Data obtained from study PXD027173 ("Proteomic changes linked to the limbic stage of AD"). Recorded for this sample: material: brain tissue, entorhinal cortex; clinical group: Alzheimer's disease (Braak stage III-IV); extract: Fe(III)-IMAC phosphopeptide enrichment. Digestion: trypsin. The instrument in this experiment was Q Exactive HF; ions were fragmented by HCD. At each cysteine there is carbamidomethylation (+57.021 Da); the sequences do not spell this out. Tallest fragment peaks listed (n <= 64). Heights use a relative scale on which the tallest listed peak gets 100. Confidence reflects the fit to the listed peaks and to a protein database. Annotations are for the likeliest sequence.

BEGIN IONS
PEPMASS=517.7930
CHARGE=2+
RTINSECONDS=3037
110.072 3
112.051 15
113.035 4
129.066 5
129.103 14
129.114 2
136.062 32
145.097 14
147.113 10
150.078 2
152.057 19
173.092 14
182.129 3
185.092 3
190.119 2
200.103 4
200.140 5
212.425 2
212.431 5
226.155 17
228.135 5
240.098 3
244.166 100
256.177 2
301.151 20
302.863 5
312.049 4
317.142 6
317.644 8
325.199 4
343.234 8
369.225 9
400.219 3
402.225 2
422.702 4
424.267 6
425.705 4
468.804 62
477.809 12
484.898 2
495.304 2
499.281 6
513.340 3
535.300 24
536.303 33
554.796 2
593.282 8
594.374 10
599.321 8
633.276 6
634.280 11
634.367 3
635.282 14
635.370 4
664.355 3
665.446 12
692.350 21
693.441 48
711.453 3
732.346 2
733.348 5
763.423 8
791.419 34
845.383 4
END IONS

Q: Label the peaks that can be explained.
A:
| m/z | ion |
|---|---|
| 147.113 | y1+ +K |
| 244.166 | y2+ +P |
| 343.234 | y3+ +V |
| 513.340 | y5+ +AV |
| 256.177 | b2+ +RV |
| 593.282 | b5+ +S(ph)VA |
| 692.350 | b6+ +V |
| 791.419 | b7+ +V |
| 129.103 | y1-H2O+ |
| 226.155 | y2-H2O+ |
| 325.199 | b3-H3PO4+ |
| 424.267 | b4-H3PO4+ |
| 495.304 | b5-H3PO4+ |
| 594.374 | b6-H3PO4+ |
| 693.441 | b7-H3PO4+ |
| 129.114 | a1+ |
| 664.355 | a6+ |
| 763.423 | a7+ |
| 468.804 | precursor-H3PO4++ |

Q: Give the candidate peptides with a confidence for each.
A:
#1 RVS(ph)VAVVPK, 0.99

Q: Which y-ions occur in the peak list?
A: y1, y2, y3 and y5.

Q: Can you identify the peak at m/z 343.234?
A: Identity of m/z 343.234: y3+ - the last 3 residues (VPK), charge 1+.

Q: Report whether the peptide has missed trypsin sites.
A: The count is 1, after R1.